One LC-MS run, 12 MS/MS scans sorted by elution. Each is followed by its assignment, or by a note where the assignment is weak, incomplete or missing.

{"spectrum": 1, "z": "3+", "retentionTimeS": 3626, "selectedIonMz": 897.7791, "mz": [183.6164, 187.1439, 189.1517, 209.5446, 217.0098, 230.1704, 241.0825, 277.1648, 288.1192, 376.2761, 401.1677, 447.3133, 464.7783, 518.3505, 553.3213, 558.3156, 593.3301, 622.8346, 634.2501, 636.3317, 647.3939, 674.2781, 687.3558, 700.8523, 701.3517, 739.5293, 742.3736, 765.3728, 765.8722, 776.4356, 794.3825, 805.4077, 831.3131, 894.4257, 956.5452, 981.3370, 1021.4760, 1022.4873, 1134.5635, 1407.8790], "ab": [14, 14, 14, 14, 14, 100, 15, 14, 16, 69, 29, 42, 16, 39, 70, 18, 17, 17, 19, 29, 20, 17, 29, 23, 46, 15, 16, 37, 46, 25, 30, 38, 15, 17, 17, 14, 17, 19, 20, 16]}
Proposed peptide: (+229.16)-E(-18.01)K(+229.16)EEGEEEEGAEEEEAAK(+229.16) (0.25); (+229.16)-EK(+229.16)E(-18.01)EGEEEEGAEEEEAAK(+229.16) (0.25); (+229.16)-EK(+229.16)EE(-18.01)GEEEEGAEEEEAAK(+229.16) (0.25); (+229.16)-EK(+229.16)EEGE(-18.01)EEEGAEEEEAAK(+229.16) (0.05)
Interpreted peaks for the leading candidate:
376.2761 y1+
447.3133 y2+
518.3505 y3+
647.3939 y4+
776.4356 y5+
956.5452 b4+
636.3317 b7++
700.8523 b8++
765.3728 b9++
401.1677 int(EEAA)
230.1704 tag ion
765.8722 b9++ isotope

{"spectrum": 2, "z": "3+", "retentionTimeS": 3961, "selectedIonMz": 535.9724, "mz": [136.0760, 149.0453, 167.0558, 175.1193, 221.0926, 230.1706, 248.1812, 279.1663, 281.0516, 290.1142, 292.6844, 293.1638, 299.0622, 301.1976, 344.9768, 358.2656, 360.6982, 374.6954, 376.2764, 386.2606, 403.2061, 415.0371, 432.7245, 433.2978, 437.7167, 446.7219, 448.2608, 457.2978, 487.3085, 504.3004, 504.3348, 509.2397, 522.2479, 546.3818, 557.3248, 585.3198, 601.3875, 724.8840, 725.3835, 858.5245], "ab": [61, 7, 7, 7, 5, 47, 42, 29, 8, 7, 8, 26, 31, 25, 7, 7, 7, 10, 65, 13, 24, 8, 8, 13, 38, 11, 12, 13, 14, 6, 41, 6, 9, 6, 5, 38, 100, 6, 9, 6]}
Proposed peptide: (+229.16)-TTH(+15.99)YGSLPQK(+229.16) (0.40)
Interpreted peaks:
376.2764 y1+
504.3348 y2+
601.3875 y3+
301.1976 y3++
858.5245 y6+
585.3198 b3+
293.1638 b3++
374.6954 b4++
403.2061 b5++
446.7219 b6++
358.2656 y1-H2O+
487.3085 y2-NH3+
292.6844 y3-NH3++
437.7167 b6-H2O++
557.3248 a3+
221.0926 int(YG)
136.0760 imm(Y)
230.1706 tag ion

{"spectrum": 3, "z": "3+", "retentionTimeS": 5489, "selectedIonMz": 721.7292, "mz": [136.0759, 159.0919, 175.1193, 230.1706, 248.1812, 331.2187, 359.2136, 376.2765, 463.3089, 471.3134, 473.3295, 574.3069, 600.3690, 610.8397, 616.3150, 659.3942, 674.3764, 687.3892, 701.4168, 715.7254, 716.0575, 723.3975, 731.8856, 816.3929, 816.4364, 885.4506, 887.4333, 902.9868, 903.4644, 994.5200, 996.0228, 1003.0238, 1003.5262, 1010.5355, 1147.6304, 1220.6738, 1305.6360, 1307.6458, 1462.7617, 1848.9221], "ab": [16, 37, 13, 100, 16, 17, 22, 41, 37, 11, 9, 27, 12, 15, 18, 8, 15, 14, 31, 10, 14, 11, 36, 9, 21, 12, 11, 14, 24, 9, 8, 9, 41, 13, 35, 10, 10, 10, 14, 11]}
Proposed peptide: (+229.16)-ETNLESLPLVDTHSK(+229.16) + a sodium ion in place of a proton (+21.982 Da) (site open) (0.90)
Interpreted peaks:
376.2765 y1+
463.3089 y2+
600.3690 y3+
701.4168 y4+
1147.6304 y8+
674.3764 y10++
902.9868 y14++
359.2136 b1+
574.3069 b3+
687.3892 b4+
816.4364 b5+
903.4644 b6+
1462.7617 b11+
885.4506 b6-H2O+
331.2187 a1+
659.3942 a4+
715.7254 precursor-H2O+++
716.0575 precursor-NH3+++
230.1706 tag ion

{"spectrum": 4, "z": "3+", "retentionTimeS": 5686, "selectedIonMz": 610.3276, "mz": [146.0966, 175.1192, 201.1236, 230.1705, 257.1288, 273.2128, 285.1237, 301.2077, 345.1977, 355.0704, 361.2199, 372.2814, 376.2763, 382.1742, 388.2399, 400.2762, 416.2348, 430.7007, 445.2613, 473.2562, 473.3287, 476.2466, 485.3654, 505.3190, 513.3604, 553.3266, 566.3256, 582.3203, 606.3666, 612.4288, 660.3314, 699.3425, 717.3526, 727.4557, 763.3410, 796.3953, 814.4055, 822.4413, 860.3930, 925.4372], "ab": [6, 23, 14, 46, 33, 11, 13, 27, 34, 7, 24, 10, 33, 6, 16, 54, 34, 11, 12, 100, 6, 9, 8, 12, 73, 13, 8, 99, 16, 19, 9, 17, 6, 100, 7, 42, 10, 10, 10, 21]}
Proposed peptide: (+229.16)-AVLVDLEPGT(-18.01)M(+15.99)DSVR (0.65); (+229.16)-AVLVDLEPGTM(+15.99)D(-18.01)SVR (0.10); (+229.16)-AVLVDLEP(+15.99)GT(-18.01)MDSVR (0.10)
Interpreted peaks for the leading candidate:
175.1192 y1+
361.2199 y3+
476.2466 y4+
763.3410 y7+
382.1742 y7++
860.3930 y8+
430.7007 y8++
301.2077 b1+
400.2762 b2+
513.3604 b3+
612.4288 b4+
727.4557 b5+
699.3425 y7-CH4SO+
796.3953 y8-CH4SO+
925.4372 y9-CH4SO+
273.2128 a1+
372.2814 a2+
485.3654 a3+
230.1705 tag ion

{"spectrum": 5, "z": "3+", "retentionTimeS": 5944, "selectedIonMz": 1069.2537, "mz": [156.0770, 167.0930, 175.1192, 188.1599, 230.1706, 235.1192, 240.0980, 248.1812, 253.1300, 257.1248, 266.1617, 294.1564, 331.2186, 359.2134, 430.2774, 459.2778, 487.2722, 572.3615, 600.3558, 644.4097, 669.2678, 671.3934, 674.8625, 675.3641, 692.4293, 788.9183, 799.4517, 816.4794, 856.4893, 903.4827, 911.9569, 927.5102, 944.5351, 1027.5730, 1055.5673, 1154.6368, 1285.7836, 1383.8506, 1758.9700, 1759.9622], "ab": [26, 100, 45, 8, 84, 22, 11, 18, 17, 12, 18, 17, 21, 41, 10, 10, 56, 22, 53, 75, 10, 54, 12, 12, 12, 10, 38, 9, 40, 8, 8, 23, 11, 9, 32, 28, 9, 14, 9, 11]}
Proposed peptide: (+229.16)-EQLAQQQVH(+57.02)VEMDVAK(+229.16)PDLTAALR (0.90)
Precursor mass error: +1.9 ppm
Interpreted peaks:
175.1192 y1+
430.2774 y4+
644.4097 y6+
856.4893 y8+
1383.8506 y11+
692.4293 y11++
1758.9700 y14+
359.2134 b1+
487.2722 b2+
600.3558 b3+
671.3934 b4+
799.4517 b5+
927.5102 b6+
1055.5673 b7+
1154.6368 b8+
674.8625 b9++
788.9183 b11++
911.9569 b13++
331.2186 a1+
459.2778 a2+
572.3615 a3+
1027.5730 a7+
257.1248 int(QQ)
266.1617 int(VH(+57.02)-CO)
294.1564 int(VH(+57.02))
230.1706 tag ion
675.3641 b9++ isotope
1759.9622 y14+ isotope

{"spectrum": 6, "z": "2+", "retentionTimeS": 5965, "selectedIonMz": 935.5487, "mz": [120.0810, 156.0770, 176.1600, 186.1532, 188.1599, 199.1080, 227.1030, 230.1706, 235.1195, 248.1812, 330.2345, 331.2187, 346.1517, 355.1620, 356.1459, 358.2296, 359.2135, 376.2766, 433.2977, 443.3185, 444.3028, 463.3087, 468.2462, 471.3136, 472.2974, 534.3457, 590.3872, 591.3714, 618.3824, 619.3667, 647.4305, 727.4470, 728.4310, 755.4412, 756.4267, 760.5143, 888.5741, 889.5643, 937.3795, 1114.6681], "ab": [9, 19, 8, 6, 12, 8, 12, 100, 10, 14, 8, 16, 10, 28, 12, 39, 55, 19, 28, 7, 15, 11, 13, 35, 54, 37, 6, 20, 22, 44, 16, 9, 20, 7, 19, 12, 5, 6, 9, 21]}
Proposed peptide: (+229.16)-Q(+0.98)LFHPEQLITGK(+229.16) (0.90)
Precursor mass error: +3.3 ppm
Interpreted peaks:
376.2766 y1+
433.2977 y2+
534.3457 y3+
647.4305 y4+
760.5143 y5+
888.5741 y6+
1114.6681 y8+
359.2135 b1+
472.2974 b2+
619.3667 b3+
756.4267 b4+
331.2187 a1+
444.3028 a2+
591.3714 a3+
728.4310 a4+
199.1080 int(PE-CO)
227.1030 int(PE)
235.1195 int(HP)
355.1620 int(PEQ)
468.2462 int(PEQL)
120.0810 imm(F)
230.1706 tag ion

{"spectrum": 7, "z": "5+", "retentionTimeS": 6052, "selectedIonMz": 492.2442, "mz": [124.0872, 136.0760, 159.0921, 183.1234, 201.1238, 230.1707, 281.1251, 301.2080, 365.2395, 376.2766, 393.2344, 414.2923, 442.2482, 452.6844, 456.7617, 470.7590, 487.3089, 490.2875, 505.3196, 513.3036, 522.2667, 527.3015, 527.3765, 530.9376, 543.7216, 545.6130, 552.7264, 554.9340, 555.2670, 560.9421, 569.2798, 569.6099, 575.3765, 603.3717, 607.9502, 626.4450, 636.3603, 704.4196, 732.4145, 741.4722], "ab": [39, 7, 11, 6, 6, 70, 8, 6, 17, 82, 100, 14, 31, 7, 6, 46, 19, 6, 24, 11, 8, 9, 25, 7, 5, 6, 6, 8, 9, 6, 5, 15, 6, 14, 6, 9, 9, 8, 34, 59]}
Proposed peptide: (+229.16)-YPIEHGIITNWDDMEK(+229.16) with a calcium ion in place of two protons (+37.947 Da); the site is not settled (0.90)
Interpreted peaks:
376.2766 y1+
505.3196 y2+
636.3603 y3+
452.6844 y5++
393.2344 b1+
490.2875 b2+
603.3717 b3+
732.4145 b4+
487.3089 y2-H2O+
365.2395 a1+
575.3765 a3+
704.4196 a4+
136.0760 imm(Y)
159.0921 imm(W)
230.1707 tag ion

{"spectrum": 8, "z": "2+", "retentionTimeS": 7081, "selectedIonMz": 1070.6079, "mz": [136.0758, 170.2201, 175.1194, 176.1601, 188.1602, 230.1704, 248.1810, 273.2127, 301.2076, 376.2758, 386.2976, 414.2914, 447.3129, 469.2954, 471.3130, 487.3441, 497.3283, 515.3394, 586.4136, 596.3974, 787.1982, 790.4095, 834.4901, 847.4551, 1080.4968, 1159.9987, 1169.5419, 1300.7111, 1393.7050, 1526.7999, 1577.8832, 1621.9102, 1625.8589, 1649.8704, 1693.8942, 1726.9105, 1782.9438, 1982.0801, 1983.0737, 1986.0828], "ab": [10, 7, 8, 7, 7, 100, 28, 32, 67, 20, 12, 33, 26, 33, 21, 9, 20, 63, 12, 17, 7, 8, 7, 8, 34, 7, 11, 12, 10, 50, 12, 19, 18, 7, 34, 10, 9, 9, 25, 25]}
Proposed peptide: (+229.16)-ALTVPELTQQVFDAK(+229.16) + a sodium ion in place of a proton (+21.982 Da) (site open) (0.90)
Interpreted peaks:
376.2758 y1+
447.3129 y2+
1300.7111 y9+
1526.7999 y11+
1625.8589 y12+
1726.9105 y13+
301.2076 b1+
414.2914 b2+
515.3394 b3+
1693.8942 b13+
497.3283 b3-H2O+
596.3974 b4-H2O+
273.2127 a1+
386.2976 a2+
487.3441 a3+
230.1704 tag ion

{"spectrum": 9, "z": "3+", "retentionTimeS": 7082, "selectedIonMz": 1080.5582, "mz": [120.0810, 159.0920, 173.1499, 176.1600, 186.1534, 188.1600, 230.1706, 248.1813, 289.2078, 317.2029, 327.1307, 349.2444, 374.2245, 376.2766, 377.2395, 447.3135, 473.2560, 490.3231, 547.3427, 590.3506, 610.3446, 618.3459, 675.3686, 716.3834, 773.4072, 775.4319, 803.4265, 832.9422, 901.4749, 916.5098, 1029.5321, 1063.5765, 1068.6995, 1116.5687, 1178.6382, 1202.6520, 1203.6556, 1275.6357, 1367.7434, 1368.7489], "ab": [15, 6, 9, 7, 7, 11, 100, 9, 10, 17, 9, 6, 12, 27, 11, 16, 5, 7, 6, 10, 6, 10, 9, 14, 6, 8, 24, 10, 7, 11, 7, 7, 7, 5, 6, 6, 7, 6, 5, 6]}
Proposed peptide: (+229.16)-SGPFGQIFRPDNFVFGQSGAGN(-17.03)NWAK(+229.16) (0.35); (+229.16)-SGPFGQIFRPDNFVFGQSGAGNN(-17.03)WAK(+229.16) (0.35)
Interpreted peaks for the leading candidate:
376.2766 y1+
447.3135 y2+
901.4749 y6+
1029.5321 y8+
1116.5687 y9+
317.2029 b1+
374.2245 b2+
618.3459 b4+
675.3686 b5+
803.4265 b6+
916.5098 b7+
1063.5765 b8+
610.3446 b9++
716.3834 b11++
773.4072 b12++
1202.6520 b9-NH3+
289.2078 a1+
590.3506 a4+
775.4319 a6+
327.1307 int(PDN)
120.0810 imm(F)
159.0920 imm(W)
230.1706 tag ion
1203.6556 b9-NH3+ isotope

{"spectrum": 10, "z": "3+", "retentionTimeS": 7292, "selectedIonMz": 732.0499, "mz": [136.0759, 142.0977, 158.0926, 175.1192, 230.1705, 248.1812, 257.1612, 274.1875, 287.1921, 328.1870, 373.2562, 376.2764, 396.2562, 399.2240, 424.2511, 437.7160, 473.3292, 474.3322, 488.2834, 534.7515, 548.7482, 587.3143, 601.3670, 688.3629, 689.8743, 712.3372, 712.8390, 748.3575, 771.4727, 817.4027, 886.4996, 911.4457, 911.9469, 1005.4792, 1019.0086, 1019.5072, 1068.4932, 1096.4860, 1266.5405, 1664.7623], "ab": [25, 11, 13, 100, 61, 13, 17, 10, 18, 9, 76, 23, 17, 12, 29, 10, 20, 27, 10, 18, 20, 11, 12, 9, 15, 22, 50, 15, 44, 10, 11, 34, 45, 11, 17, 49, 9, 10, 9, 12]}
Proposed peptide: (+229.16)-GHYTEGAELVDAVLDVVR, carrying a sodium ion in place of a proton (+21.982 Da) at an undetermined site (0.90)
Interpreted peaks:
175.1192 y1+
274.1875 y2+
373.2562 y3+
488.2834 y4+
601.3670 y5+
771.4727 y7+
886.4996 y8+
287.1921 b1+
424.2511 b2+
587.3143 b3+
688.3629 b4+
817.4027 b5+
437.7160 b6++
1096.4860 b8+
548.7482 b8++
712.3372 b11++
911.4457 b15++
158.0926 y1-NH3+
257.1612 y2-NH3+
396.2562 a2+
1068.4932 a8+
328.1870 int(LVD)
399.2240 int(LVDA)
136.0759 imm(Y)
230.1705 tag ion
911.9469 b15++ isotope

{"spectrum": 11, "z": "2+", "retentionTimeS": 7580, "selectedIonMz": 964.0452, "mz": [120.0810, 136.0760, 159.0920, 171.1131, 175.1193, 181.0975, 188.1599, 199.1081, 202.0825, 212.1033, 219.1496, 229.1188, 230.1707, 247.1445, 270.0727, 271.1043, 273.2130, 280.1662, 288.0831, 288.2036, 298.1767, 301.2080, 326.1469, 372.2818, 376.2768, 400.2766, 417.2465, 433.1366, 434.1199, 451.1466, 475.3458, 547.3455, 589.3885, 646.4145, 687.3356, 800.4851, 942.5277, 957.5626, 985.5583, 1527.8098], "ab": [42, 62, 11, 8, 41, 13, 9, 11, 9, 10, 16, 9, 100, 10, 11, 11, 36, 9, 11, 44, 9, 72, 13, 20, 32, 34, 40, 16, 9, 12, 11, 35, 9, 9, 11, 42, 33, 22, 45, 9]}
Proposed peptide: (+229.16)-AVFVD(-18.01)LEPTVIDEIR (0.65); (+229.16)-AVFVDLE(-18.01)PTVIDEIR (0.20)
Interpreted peaks for the leading candidate:
175.1193 y1+
288.2036 y2+
417.2465 y3+
942.5277 y8+
1527.8098 y13+
301.2080 b1+
400.2766 b2+
547.3455 b3+
646.4145 b4+
985.5583 b7+
273.2130 a1+
372.2818 a2+
957.5626 a7+
171.1131 int(PT-CO)
181.0975 int(PT-H2O)
199.1081 int(PT)
219.1496 int(VF-CO)
229.1188 int(ID)
247.1445 int(VF)
280.1662 int(PTV-H2O)
298.1767 int(PTV)
120.0810 imm(F)
230.1707 tag ion

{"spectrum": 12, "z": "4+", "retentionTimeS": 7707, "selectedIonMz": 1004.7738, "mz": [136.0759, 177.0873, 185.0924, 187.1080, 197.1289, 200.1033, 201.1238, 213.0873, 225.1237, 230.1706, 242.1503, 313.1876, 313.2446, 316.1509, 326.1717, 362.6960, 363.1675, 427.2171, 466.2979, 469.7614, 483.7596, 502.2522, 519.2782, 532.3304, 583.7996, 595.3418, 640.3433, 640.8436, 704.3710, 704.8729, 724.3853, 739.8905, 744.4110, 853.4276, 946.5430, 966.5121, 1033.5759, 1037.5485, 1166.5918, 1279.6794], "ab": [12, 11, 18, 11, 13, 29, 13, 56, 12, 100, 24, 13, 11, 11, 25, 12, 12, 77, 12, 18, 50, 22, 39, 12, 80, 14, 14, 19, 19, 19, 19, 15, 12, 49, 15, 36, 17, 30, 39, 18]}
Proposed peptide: (+229.16)-VHEEEIAELQAQIQYAQISVEMDVSSK(+229.16)PDLSA (0.90)
Precursor mass error: +4.0 ppm
Interpreted peaks:
177.0873 y2+
502.2522 y5+
946.5430 y7+
1033.5759 y8+
466.2979 b2+
595.3418 b3+
724.3853 b4+
362.6960 b4++
853.4276 b5+
427.2171 b5++
966.5121 b6+
483.7596 b6++
1037.5485 b7+
519.2782 b7++
1166.5918 b8+
583.7996 b8++
1279.6794 b9+
640.3433 b9++
704.3710 b10++
739.8905 b11++
185.0924 int(PD-CO)
187.1080 int(SV)
200.1033 int(QA)
201.1238 int(IS)
213.0873 int(PD)
242.1503 int(LQ)
313.1876 int(LQA)
316.1509 int(SVE)
326.1717 int(PDL)
363.1675 int(QYA)
532.3304 int(SSK(+229.16))
136.0759 imm(Y)
230.1706 tag ion
640.8436 b9++ isotope
704.8729 b10++ isotope

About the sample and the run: Source species: Mus musculus. Recorded for this sample: material: spinal cord, Triton X-100 insoluble fraction; extract: 0.5% Triton X-100 insoluble fraction. Proteins were cut into peptides with trypsin. These spectra were measured on Orbitrap Fusion Lumos.